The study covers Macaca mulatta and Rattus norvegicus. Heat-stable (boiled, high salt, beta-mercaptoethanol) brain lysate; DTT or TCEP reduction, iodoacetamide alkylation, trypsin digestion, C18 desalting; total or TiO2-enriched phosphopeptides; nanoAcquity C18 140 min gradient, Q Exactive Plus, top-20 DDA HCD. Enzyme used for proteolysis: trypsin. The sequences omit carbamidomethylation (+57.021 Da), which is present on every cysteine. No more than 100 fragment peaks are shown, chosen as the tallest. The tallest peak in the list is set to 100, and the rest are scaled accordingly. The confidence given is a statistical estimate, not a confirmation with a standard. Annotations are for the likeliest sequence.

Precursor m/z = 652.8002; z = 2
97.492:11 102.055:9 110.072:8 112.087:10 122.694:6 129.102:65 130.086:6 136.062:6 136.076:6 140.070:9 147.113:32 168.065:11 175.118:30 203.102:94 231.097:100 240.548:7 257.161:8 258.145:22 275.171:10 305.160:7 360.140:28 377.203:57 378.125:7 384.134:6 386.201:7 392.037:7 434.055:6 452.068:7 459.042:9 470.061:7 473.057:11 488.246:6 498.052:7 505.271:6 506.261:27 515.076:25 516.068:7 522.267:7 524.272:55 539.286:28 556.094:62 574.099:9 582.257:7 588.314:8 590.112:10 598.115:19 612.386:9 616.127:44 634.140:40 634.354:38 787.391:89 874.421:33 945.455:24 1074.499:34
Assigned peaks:
147.113  y1 +K
275.171  y2 +Q
787.391  y7
874.421  y8 +S
945.455  y9 +A
1074.499  y10 +E
231.097  b2 +TE
360.140  b3 +E
129.102  y1-H2O
130.086  y1-NH3
257.161  y2-H2O
258.145  y2-NH3
386.201  y3-H2O
203.102  a2
102.055  immonium E
Proposed peptides:
#1 TEEASPANTEQK (very high, 99%)
Molecular formula: C52H85N15O24; Theoretical neutral mass: 1303.5892 Da; Explained intensity: 46%; Bonds covered: 6 of 11; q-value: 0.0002; Observed mass: 1303.586 Da